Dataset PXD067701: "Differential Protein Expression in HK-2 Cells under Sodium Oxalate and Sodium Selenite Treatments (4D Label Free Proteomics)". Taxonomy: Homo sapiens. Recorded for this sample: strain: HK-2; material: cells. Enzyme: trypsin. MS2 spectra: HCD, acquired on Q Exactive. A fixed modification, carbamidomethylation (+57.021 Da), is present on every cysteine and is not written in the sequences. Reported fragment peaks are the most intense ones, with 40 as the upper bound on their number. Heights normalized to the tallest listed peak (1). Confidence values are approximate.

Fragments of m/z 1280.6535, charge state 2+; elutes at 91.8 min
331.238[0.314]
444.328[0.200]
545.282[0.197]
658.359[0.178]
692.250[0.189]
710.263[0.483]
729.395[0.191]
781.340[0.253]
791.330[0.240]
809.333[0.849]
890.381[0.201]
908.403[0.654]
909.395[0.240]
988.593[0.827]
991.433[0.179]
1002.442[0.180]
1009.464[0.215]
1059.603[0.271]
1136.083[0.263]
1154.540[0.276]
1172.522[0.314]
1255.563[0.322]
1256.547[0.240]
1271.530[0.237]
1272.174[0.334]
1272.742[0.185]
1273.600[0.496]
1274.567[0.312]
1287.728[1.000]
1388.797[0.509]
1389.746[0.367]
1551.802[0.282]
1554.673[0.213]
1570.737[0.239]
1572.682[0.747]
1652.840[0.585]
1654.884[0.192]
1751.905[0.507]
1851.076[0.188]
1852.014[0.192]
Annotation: y3 +AIK 331.238 | y4 +I 444.328 | y9 988.593 | y12 +PMA 1287.728 | y13 +T 1388.797 | y21^2+ 1136.083 | b6 710.263 | b7 +V 809.333 | b8 +V 908.403 | b9 +T 1009.464 | b10 +Y 1172.522 | b14 1572.682 | b18^2+ 1002.442 | b6-18 692.250 | b7-18 791.330 | b8-18 890.381 | b9-18 991.433 | b11-18 1255.563 | b14-18 1554.673 | a7 781.340 | int. PGNYLI 658.359
Peptide matches:
1. ECPEGHVVTYTPMAPGNYLIAIK (very strong, 99%)
Mods: only the fixed ones; Elemental formula: C115H178N28O34S2; Theoretical neutral mass: 2559.2502 Da; Backbone bonds with an ion: 11 of 22; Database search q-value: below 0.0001; Protein: Filamin-C (FLNC, Q14315); Taxon: Homo sapiens